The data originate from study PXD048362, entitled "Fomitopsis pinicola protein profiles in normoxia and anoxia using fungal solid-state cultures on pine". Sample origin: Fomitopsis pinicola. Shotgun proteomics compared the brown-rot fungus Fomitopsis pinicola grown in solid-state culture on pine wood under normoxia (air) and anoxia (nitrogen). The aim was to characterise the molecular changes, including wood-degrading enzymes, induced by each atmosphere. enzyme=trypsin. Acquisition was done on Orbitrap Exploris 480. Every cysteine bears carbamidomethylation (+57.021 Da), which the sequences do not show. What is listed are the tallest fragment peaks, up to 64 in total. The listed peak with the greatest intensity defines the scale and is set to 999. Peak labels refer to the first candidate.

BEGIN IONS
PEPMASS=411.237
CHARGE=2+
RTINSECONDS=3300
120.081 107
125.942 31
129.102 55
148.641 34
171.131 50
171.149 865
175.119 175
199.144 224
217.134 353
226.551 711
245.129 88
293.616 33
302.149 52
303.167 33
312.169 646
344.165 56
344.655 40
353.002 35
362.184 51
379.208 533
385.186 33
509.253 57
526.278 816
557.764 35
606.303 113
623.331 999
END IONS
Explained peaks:
  120.081 immonium F
  171.149 a2
  175.119 y1
  199.144 b2
  217.134 int. PF-CO
  245.129 int. PF
  302.149 int. PFG
  312.169 y5++
  362.184 y3-NH3
  379.208 y3
  509.253 y4-NH3
  526.278 y4
  606.303 y5-NH3
  623.331 y5
Assignment: VVPFGFR (0.98)
Modified residues: none
Formula: C41H60N10O8
Cleavages seen: 4 of 6
Stretches of unproven order: G5-F6